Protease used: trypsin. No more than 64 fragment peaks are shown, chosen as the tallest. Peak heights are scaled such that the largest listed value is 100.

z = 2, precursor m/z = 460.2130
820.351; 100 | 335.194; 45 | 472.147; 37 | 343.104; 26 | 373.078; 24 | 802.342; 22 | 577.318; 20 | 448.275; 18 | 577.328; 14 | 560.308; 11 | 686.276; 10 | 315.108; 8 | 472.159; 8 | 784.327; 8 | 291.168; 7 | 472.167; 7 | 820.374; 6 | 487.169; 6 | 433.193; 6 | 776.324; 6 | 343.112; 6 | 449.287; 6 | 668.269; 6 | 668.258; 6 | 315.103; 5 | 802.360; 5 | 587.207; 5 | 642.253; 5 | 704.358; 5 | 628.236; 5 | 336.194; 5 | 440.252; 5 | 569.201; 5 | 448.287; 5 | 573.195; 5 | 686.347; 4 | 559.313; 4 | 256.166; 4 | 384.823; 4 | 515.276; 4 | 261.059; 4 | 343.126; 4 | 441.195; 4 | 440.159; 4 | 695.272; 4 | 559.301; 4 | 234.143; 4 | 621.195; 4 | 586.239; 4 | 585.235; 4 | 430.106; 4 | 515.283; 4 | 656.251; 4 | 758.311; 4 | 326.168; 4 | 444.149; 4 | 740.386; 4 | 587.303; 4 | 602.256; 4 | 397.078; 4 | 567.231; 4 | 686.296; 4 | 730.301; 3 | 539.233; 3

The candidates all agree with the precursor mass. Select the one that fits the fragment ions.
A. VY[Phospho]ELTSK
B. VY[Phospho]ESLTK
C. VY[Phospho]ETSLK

Choice A (VY[Phospho]ELTSK).

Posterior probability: 0.99
Fragment ions: 234.143 is y2 | 315.108 is a2 | 335.194 is y3 | 343.104 is b2 | 373.078 is int(Y[Phospho]E) | 444.149 is a3 | 448.275 is y4 | 472.147 is b3 | 559.313 is y5-H2O | 577.318 is y5 | 585.235 is b4 | 587.207 is int(Y[Phospho]ELT) | 668.269 is b5-H2O | 686.276 is b5 | 802.342 is y6-H2O | 820.351 is y6